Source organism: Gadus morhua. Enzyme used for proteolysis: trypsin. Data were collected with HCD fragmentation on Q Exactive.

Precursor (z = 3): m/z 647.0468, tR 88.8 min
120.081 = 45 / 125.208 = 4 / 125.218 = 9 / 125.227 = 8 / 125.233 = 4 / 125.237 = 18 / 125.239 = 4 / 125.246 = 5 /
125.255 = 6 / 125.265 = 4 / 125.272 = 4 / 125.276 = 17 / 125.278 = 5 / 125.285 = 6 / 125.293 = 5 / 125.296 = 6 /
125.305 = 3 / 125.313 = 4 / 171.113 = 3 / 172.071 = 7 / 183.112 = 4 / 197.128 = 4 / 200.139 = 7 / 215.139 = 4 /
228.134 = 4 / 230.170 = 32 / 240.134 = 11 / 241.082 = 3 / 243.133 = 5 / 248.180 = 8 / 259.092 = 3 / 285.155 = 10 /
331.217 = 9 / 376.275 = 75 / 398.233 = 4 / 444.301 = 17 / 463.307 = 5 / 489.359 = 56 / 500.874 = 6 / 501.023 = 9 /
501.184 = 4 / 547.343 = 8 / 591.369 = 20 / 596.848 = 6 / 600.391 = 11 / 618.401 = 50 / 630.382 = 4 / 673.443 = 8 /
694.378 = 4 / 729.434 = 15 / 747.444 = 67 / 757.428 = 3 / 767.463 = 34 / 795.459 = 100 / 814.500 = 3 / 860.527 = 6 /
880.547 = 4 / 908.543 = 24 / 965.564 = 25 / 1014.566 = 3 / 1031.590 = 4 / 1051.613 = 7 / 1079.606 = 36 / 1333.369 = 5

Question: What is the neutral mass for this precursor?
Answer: 1938.119 Da, which is the difference m/z − 1.00728 multiplied by 3.

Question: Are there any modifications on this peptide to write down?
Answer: Yes, modified as follows: a TMT 6/10/11-plex tag on the N-terminus and a TMT 6/10/11-plex tag on K13.

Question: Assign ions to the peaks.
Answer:
  120.081 immonium F
  171.113 int LG
  172.071 int GN
  200.139 int NI-CO
  215.139 int IE-CO
  228.134 int NI
  230.170 intact tag
  241.082 int EE-H2O
  243.133 int IE
  259.092 int EE
  285.155 int LGN
  331.217 b1
  376.275 y1
  444.301 b2
  489.359 y2
  591.369 b3
  600.391 y3-H2O
  618.401 y3
  630.382 b4-H2O
  729.434 y4-H2O
  747.444 y4
  767.463 a5
  795.459 b5
  860.527 y5
  880.547 a6
  908.543 b6
  965.564 b7
  1014.566 y7-NH3
  1031.590 y7
  1051.613 a8
  1079.606 b8

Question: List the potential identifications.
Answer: [TMT6plex]-TLFGFLGNIEELK[TMT6plex] (0.99)